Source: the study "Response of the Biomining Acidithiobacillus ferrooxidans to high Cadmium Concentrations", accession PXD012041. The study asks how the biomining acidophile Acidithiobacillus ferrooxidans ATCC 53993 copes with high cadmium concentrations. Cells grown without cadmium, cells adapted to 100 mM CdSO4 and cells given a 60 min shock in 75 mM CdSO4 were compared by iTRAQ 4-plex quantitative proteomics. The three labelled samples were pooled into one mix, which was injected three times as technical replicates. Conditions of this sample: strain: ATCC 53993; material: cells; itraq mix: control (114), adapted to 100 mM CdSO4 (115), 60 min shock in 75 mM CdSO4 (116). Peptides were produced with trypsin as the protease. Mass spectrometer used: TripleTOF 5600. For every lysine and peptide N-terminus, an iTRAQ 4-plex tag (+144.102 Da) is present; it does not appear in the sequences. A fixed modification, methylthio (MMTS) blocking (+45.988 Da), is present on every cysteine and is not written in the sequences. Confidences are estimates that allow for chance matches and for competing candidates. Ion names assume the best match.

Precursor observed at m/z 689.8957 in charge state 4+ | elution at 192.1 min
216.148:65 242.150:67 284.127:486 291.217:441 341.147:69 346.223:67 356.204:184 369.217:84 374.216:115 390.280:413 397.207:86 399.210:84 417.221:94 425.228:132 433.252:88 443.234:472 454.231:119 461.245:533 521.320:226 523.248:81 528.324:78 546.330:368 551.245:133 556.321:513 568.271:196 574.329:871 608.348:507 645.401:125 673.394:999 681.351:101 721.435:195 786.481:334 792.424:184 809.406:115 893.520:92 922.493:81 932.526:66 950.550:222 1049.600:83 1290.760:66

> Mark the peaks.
[(291.217, "y1 +K"), (390.280, "y2 +V"), (521.320, "y3 +M"), (608.348, "y4 +S"), (721.435, "y5 +L"), (893.520, "y7 +TA"), (950.550, "y8 +G"), (1049.600, "y9 +V"), (1290.760, "y12 +GAL"), (216.148, "b1 +A"), (374.216, "b3 +GT"), (461.245, "b4 +S"), (574.329, "b5 +L"), (673.394, "b6 +V"), (786.481, "b7 +I"), (932.526, "y8-H2O"), (356.204, "b3-H2O"), (443.234, "b4-H2O"), (556.321, "b5-H2O"), (346.223, "a3"), (433.252, "a4"), (546.330, "a5"), (645.401, "a6"), (242.150, "internal IGA"), (397.207, "internal IPAD"), (568.271, "internal PADLGN")]

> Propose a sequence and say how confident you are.
AGTSLVIPADLGNIGALVGTALSMVK (0.99)

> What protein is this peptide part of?
SPFH/Band 7/PHB domain protein (DN052_10485, A0A2W1K322), residues 276 to 301.

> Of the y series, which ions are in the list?
y1, y2, y3, y4, y5, y7, y8, y9 and y12.

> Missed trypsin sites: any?
No site was missed.